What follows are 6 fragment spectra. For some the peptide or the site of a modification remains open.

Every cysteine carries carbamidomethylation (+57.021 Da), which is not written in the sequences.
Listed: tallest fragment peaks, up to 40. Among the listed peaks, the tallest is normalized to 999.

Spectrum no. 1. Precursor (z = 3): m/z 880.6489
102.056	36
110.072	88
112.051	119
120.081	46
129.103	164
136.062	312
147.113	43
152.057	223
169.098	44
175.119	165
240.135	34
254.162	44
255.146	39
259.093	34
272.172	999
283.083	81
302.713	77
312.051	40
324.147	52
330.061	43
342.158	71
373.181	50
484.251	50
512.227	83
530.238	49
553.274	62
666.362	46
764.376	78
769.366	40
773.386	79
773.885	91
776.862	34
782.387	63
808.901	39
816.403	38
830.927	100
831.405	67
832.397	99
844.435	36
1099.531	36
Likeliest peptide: GFHSTPAASGDEDS[+79.9663]DCCLS[+79.9663]PDPR picked at isotope +2
Assignment confidence: low
Competing matches: GFHSTPAAS[+79.9663]GDEDSDCCLS[+79.9663]PDPR picked at isotope +2 (very low)
These differ only in where the modification sits.
Peak identities, taking the likeliest candidate:
mz,ion
175.119,y1+
272.172,y2+
484.251,y4+
342.158,b3+
530.238,b5+
769.366,b8+
254.162,y2-H2O+
255.146,y2-NH3+
553.274,y5-H3PO4+
666.362,y6-H3PO4+
324.147,b3-H2O+
512.227,b5-H2O+
169.098,internal-PA
240.135,internal-PAA
102.056,imm. E
110.072,imm. H
120.081,imm. F

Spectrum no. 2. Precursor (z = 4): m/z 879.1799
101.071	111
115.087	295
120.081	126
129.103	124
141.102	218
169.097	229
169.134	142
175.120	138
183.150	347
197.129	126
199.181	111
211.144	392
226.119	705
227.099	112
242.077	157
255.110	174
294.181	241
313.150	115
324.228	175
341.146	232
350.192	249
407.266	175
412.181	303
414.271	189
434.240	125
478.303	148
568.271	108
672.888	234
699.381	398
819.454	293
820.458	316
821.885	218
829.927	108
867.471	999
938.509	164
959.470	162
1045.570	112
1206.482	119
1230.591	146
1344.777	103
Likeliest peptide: DGS[+79.9663]VAPSTITNFTETPQPSSAPPVLAPAPTQPTR picked at isotope +1
Assignment confidence: very low
Competing matches: DGSVAPSTITNFTET[+79.9663]PQPSSAPPVLAPAPTQPTR picked at isotope +1 (very low); DGSVAPS[+79.9663]TITNFTETPQPSSAPPVLAPAPTQPTR picked at isotope +1 (very low)
These differ only in where the modification sits.
Peak identities, taking the likeliest candidate:
mz,ion
175.120,y1+
699.381,y6+
350.192,y6++
867.471,y8+
434.240,y8++
938.509,y9+
1344.777,y13+
672.888,y13++
242.077,b3-H3PO4+
341.146,b4-H3PO4+
412.181,b5-H3PO4+
294.181,internal-PPV
313.150,internal-QPS
407.266,internal-PPVL
478.303,internal-PPVLA
568.271,internal-PQPSSA
101.071,imm. Q
120.081,imm. F

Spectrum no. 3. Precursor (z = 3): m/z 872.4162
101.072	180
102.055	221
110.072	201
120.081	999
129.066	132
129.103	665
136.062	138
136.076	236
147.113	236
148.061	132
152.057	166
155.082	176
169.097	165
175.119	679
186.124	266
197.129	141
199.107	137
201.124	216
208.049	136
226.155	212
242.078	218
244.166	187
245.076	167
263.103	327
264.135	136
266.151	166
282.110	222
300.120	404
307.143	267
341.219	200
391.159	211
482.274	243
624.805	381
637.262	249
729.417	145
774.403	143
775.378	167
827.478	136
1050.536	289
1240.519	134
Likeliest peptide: DSGVSSPPISTPGIST[+79.9663]PGTESPHGLR picked at isotope +2
Assignment confidence: very low
Competing matches: DSGVSS[+79.9663]PPISTPGISTPGTESPHGLR picked at isotope +2 (very low); DSGVSSPPISTPGIS[+79.9663]TPGTESPHGLR picked at isotope +2 (very low)
These differ only in where the modification sits.
Peak identities, taking the likeliest candidate:
mz,ion
175.119,y1+
482.274,y4+
1050.536,y10+
242.078,b3-H2O+
102.055,imm. E
110.072,imm. H

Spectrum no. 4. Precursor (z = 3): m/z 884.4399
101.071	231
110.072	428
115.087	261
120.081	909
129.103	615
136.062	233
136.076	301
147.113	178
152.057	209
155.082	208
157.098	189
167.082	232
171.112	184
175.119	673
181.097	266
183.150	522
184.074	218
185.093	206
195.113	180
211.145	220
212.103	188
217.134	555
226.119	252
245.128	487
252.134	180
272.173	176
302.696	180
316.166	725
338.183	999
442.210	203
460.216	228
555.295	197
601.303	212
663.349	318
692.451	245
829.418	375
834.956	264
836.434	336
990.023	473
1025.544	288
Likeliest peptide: GSPFALPPELNSSTKPVPS[+79.9663]PLDYR picked at isotope +2
Assignment confidence: high
Peak identities:
mz,ion
175.119,y1+
338.183,y2+
663.349,y5+
460.216,b5+
829.418,y7-H3PO4+
1025.544,y9-H3PO4+
990.023,y18-H3PO4++
442.210,b5-H2O+
555.295,b6-H2O+
316.166,internal-PFA
120.081,imm. F
136.076,imm. Y

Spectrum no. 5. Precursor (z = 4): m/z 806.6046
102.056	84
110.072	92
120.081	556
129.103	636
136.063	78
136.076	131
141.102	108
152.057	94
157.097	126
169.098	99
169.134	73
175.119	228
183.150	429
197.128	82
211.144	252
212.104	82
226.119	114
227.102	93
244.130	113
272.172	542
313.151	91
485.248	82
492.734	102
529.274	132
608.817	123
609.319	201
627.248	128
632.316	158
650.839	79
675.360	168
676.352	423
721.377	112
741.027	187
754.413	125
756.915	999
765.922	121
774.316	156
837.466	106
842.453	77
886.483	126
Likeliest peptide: GVSDKPVAPEEMS[+79.9663]PHPDDTPAPLFSTS[+79.9663]PR picked at isotope +2
Assignment confidence: low
Competing matches: GVSDKPVAPEEMSPHPDDT[+79.9663]PAPLFSTS[+79.9663]PR picked at isotope +2 (very low)
These differ only in where the modification sits.
Peak identities, taking the likeliest candidate:
mz,ion
175.119,y1+
272.172,y2+
627.248,y5+
774.316,y6+
492.734,y8++
157.097,b2+
244.130,b3+
754.413,b8+
529.274,y5-H3PO4+
676.352,y6-H3PO4+
886.483,y8-H3PO4+
226.119,b3-H2O+
129.103,a2+
141.102,internal-AP-CO
169.098,internal-AP
169.134,internal-PV-CO
183.150,internal-PL-CO
197.128,internal-PV
211.144,internal-PL
227.102,internal-PE
102.056,imm. E
110.072,imm. H
120.081,imm. F

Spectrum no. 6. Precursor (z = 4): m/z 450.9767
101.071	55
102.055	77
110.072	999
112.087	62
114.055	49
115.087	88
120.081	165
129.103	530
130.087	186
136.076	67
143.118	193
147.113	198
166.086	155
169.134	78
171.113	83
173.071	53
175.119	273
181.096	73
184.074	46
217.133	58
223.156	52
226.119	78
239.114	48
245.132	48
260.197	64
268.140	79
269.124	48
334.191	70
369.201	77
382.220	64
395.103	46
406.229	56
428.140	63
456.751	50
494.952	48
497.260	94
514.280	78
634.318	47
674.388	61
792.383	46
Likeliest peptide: ERPQT[+79.9663]PVTHEELRK picked at isotope +1
Assignment confidence: high
Peak identities:
mz,ion
147.113,y1+
674.388,y5+
406.229,y6++
456.751,y7++
129.103,y1-H2O+
130.087,y1-NH3+
268.140,b2-H2O+
269.124,b2-NH3+
102.055,a1+
382.220,internal-RPQ
101.071,imm. Q
110.072,imm. H
112.087,imm. R-NH3

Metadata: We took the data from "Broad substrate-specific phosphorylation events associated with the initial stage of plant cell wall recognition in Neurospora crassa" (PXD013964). Organism(s): Neurospora crassa. The peptides result from digestion with trypsin. Measured on Q Exactive.